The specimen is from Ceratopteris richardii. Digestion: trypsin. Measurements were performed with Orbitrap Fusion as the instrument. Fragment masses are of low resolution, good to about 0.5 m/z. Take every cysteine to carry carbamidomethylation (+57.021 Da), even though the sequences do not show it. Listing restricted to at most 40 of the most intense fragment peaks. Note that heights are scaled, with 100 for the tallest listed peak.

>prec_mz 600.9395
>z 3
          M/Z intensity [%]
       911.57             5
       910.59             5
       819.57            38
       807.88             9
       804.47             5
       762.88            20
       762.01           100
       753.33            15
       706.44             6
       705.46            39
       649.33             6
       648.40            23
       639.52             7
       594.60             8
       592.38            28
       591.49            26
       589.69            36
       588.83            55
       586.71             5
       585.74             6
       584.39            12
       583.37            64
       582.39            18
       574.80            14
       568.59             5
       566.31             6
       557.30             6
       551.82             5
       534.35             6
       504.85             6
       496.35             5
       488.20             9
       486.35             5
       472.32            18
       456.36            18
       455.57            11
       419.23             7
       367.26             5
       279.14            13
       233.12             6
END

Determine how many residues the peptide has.
Its length is 15 residues.

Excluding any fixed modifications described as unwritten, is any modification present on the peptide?
No modification to report.

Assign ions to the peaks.
419.23: y4, 534.35: y5, 574.80: y10(2+), 705.46: y12(2+), 762.01: y13(2+), 819.57: y14(2+), 279.14: b2, 910.59: b7, 455.57: b7(2+), 488.20: b4-H2O, 648.40: y6 or y11(2+)

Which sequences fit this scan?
{"YDLNFKEENNDGSQK": "99%"}